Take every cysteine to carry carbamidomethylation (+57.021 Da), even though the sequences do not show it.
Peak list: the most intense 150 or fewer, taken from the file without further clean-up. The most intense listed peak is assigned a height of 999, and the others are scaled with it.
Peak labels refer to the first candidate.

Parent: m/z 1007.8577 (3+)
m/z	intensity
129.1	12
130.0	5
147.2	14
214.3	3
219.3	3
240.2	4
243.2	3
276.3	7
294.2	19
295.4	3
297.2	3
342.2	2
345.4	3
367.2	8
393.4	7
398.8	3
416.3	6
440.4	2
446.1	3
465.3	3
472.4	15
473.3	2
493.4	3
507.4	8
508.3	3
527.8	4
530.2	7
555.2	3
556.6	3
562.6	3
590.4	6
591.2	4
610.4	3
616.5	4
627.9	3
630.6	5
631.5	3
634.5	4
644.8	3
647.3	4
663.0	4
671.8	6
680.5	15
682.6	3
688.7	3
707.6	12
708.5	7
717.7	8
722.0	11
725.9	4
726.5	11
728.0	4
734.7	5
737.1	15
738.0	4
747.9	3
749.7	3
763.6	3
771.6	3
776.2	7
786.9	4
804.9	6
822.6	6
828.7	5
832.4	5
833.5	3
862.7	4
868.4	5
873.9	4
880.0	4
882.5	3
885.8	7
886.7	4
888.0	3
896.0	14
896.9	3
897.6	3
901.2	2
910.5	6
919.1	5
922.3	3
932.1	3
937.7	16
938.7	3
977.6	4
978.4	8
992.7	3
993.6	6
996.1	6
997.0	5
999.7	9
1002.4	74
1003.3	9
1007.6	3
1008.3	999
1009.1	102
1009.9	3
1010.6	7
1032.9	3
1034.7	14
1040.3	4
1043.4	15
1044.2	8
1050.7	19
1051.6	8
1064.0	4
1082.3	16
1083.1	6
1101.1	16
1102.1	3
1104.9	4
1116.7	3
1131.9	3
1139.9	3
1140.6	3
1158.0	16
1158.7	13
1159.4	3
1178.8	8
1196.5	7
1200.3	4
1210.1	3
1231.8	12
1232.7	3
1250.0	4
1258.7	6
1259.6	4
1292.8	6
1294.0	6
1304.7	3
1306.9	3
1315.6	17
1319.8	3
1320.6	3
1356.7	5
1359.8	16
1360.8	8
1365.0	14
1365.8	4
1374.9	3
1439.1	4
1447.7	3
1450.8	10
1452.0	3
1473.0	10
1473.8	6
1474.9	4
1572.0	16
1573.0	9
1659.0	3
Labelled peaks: 1002.4 -> precursor-H2O^3 | 294.2 -> y2 | 1050.7 -> y9 | 1315.6 -> b25^2 | 1101.1 -> b21^2 | 937.7 -> y8 | 1572.0 -> b15 | 1359.8 -> b13 | 1082.3 -> y20^2 | 1043.4 -> b20^2 | 737.1 -> b14^2 | 680.5 -> b13^2 | 896.0 -> y17^2 | 147.2 -> y1 | 1365.0 -> b26^2 | 1231.8 -> b11 | 707.6 -> y6 | 722.0 -> y20^3 | 1473.0 -> b14 | 1450.8 -> y13 | 1573.0 -> b15 isotope | 1360.8 -> b13 isotope | 507.4 -> y4 | 1051.6 -> y9 isotope | 1178.8 -> y10 | 367.2 -> b4 | 276.3 -> y2-H2O | 393.4 -> y3 | 1196.5 -> y22^2 | 1292.8 -> y11 | 910.5 -> b26^3 | 822.6 -> y7 | 1473.8 -> b14 isotope | 1294.0 -> y11 isotope | 508.3 -> y4 isotope | 1452.0 -> y13 isotope | 938.7 -> y8 isotope | 1139.9 -> y21^2 | 1116.7 -> b10 | 1232.7 -> b11 isotope | 1659.0 -> b16
Top hit: N(-nh3)GIVYTLDRTDGALVSANKLDDTVNVFK
Chance of being right: 65%
Observed mass: 3020.551 Da

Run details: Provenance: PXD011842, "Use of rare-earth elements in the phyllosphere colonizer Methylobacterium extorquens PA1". The sample was prepared from Methylorubrum extorquens PA1. Sample details: strain: PA1; material: bacterial cells. Digested with trypsin. Acquisition details: instrument Orbitrap Fusion, fragmentation HCD. Expect fragment mass errors of up to 0.5 m/z.